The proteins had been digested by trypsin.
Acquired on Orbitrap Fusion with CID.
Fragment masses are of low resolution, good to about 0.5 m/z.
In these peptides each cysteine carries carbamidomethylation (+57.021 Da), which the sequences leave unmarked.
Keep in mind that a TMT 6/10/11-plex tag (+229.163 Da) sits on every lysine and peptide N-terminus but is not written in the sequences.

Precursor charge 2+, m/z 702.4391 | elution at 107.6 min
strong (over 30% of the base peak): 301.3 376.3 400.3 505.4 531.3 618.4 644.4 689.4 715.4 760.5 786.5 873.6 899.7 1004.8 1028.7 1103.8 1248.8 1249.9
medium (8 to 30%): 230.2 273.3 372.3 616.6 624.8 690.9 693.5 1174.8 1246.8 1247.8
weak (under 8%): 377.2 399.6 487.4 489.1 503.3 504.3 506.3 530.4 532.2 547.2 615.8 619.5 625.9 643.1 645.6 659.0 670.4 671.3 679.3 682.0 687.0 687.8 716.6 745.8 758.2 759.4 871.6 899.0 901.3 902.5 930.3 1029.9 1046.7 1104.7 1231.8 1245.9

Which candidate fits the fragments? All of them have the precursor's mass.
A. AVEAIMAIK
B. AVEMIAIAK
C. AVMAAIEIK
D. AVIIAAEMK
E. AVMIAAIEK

Which one? E, AVMIAAIEK. Matching the b and y ions to the spectrum gives 7 for A, 7 for B, 11 for C, 6 for D and 16 for E.

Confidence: very high
Labelled peaks:
273.3: a1+
301.3: b1+
372.3: a2+
376.3: y1+
377.2: y1+ M+1
400.3: b2+
487.4: y2-H2O+
505.4: y2+
506.3: y2+ M+1
531.3: b3+
532.2: b3+ M+1
618.4: y3+
619.5: y3+ M+1
644.4: b4+
689.4: y4+
693.5: p-H2O++
715.4: b5+
716.6: b5+ M+1
760.5: y5+
786.5: b6+
871.6: a7+
873.6: y6+
899.7: b7+
1004.8: y7+
1028.7: b8+
1103.8: y8+
1104.7: y8+ M+1